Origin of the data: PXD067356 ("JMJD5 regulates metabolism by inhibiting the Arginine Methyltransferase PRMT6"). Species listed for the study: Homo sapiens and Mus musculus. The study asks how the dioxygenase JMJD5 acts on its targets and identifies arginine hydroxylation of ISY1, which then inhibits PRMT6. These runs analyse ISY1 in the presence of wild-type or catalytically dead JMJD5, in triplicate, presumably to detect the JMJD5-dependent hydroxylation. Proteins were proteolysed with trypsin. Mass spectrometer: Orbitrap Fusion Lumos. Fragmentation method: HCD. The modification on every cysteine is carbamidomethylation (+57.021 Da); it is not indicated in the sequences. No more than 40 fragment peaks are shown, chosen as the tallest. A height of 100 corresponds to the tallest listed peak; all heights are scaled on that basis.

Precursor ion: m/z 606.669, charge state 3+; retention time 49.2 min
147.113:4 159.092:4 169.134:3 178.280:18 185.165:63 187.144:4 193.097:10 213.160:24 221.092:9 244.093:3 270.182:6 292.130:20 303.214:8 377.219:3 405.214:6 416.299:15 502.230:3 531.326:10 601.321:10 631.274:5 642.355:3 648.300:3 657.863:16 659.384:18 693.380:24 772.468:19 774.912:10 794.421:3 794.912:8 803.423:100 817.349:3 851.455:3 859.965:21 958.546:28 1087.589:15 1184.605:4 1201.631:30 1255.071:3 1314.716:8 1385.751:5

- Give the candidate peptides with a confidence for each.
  {"VLGYALNEWLQDIRK": "99%"}

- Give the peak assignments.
  147.113 [y1], 159.092 [imm(W)], 185.165 [a2], 193.097 [internal GY-CO], 213.160 [b2], 221.092 [internal GY], 244.093 [internal NE], 270.182 [b3], 292.130 [internal GYA], 303.214 [y2], 405.214 [internal LGYA], 416.299 [y3], 531.326 [y4], 601.321 [y9++], 642.355 [y5-NH3], 657.863 [y10++], 659.384 [y5], 693.380 [y11++], 772.468 [y6], 774.912 [y12++], 794.421 [y13-H2O++], 794.912 [y13-NH3++], 803.423 [y13++], 851.455 [y14-NH3++], 859.965 [y14++], 958.546 [y7], 1087.589 [y8], 1184.605 [y9-NH3], 1201.631 [y9], 1314.716 [y10], 1385.751 [y11]